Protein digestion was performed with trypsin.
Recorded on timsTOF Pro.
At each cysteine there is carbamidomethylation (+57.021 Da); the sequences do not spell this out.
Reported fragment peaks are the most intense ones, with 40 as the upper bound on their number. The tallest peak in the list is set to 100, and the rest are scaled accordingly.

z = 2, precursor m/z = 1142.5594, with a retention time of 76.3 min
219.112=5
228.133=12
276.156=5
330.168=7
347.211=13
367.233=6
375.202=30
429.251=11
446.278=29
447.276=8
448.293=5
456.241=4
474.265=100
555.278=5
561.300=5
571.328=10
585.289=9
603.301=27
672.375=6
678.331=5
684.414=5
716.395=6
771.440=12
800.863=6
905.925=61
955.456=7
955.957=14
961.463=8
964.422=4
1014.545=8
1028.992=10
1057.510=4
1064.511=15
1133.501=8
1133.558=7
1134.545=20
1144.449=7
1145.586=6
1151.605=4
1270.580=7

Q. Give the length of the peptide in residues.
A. A total of 21 residues.

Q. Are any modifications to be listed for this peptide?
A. No, none.

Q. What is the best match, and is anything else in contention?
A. GVAFVPISGWHGDNMIEPTEK, 99%

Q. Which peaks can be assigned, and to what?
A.
| m/z | ion |
|---|---|
| 219.112 | int(AF) |
| 228.133 | b_3 |
| 276.156 | y_2 |
| 375.202 | b_4 |
| 446.278 | a_5 |
| 456.241 | y_4-H2O |
| 474.265 | b_5 |
| 571.328 | b_6 |
| 585.289 | y_5-H2O |
| 603.301 | y_5 |
| 678.331 | int(PISGWH) |
| 684.414 | b_7 |
| 716.395 | y_6 |
| 771.440 | b_8 |
| 800.863 | y_14²⁺ |
| 905.925 | b_17²⁺ |
| 955.456 | y_17²⁺ |
| 955.957 | y_17²⁺ M+1 |
| 961.463 | y_8 |
| 1014.545 | b_10 |
| 1028.992 | y_18²⁺ |
| 1064.511 | y_19²⁺ |
| 1133.501 | y_10 |
| 1133.558 | precursor-H2O²⁺ |
| 1151.605 | b_11 |
| 1270.580 | y_11 |

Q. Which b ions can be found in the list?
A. b3, b4, b5, b6, b7, b8, b10, b11 and b17.

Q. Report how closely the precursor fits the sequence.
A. The error is +2.1 ppm, given a calculated m/z of 1142.5570.

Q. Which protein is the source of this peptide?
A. Tr-type G domain-containing protein (XAT740_LOCUS4815, A0A813VIK8, Adineta ricciae), residues 187 to 207 (shared; other genes: 6).